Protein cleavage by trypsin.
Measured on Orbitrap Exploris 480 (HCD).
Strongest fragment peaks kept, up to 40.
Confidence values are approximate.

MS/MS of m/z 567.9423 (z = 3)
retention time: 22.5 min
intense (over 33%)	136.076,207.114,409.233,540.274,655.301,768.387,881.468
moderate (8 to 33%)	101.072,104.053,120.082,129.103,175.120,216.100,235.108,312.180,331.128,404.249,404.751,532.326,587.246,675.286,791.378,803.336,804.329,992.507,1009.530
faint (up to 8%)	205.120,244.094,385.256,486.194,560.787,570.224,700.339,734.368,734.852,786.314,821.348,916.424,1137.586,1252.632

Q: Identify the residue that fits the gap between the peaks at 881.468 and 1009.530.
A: The difference is 128.062, which corresponds to glutamine (Q), residue mass 128.059.

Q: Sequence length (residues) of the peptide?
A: 14 amino acid residues.

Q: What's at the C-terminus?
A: The residue is arginine (R).

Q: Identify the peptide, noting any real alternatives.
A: AYTNDQQILDMPHR
Certainty: firm, 99%

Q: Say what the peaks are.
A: y1+ 175.12, y2+ 312.18, y3+ 409.23, y3++ 205.12, y4+ 540.27, y5+ 655.30, y6+ 768.39, y7+ 881.47, y8+ 1009.53, y9+ 1137.59, b2+ 235.11, b7+ 821.35, y8-NH3+ 992.51, y9-NH3++ 560.79, b7-H2O+ 803.34, b8-H2O+ 916.42, a2+ 207.11, internal-TN 216.10, internal-DQ 244.09, internal-TND 331.13, internal-NDQQ 486.19, immonium Q 101.07, immonium M 104.05, immonium Y 136.08

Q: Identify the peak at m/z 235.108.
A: m/z: 235.108 | Ion: b2+ | Description: the first 2 residues (AY), charge 1+

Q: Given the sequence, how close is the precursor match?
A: Calculated m/z 567.9386 implies an error of +6.5 ppm.

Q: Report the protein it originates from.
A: Glyceraldehyde-3-phosphate dehydrogenase (SAMN02745219_00590, A0A1M6C463, Desulfofundulus thermosubterraneus), residues 188 to 201.